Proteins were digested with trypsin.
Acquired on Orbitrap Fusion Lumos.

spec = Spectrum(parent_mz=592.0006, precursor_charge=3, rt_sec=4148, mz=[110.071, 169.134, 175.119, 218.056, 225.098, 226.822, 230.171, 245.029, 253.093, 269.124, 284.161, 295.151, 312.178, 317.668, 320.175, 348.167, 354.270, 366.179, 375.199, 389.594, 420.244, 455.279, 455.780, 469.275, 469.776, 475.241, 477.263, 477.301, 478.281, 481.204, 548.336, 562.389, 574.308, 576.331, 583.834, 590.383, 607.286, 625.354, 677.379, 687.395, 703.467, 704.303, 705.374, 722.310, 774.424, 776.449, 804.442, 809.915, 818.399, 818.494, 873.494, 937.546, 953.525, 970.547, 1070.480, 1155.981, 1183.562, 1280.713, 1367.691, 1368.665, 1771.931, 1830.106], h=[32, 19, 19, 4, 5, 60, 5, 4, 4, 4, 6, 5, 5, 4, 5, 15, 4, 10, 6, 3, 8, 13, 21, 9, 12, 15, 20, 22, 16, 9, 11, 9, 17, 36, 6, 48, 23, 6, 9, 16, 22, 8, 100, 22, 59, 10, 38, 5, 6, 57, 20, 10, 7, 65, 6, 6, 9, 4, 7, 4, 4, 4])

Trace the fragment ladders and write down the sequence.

Neutral mass 1772.980 Da (precursor m/z 592.0006, 3+).

y ions: C-terminus first, starting mass water plus a proton (19.018):
y1 175.119: +156.101 = R
y2 312.178: +137.059 = H
y3 475.241: +163.063 = Y
y4 574.308: +99.067 = V
y5 687.395: +113.087 = L/I
y6 774.424: +87.029 = S
y7 873.494: +99.070 = V
y8 970.547: +97.053 = P
Delta mass, final y ion to intact peptide (MH+): 803.44 = an unread stretch

Start at 1.007 (a proton) and follow the b series from the N-terminus:
b1 420.244: +419.237 = D with the terminal +304.21
b2 477.263: +57.019 = G
b3 576.331: +99.068 = V
b4 705.374: +129.043 = E
b5 804.442: +99.068 = V

The matching peptide is (+304.21)-DGVEVPVSLVYHR; 1772.975 Da is its calculated mass. These steps cannot tell L from I.

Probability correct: 0.99
Annotated peaks: 175.119 = y1+ | 312.178 = y2+ | 475.241 = y3+ | 574.308 = y4+ | 687.395 = y5+ | 774.424 = y6+ | 873.494 = y7+ | 970.547 = y8+ | 420.244 = b1+ | 477.263 = b2+ | 576.331 = b3+ | 705.374 = b4+ | 804.442 = b5+ | 295.151 = y2-NH3+ | 953.525 = y8-NH3+ | 548.336 = a3+ | 677.379 = a4+ | 776.449 = a5+ | 284.161 = PVS internal | 110.071 = imm. H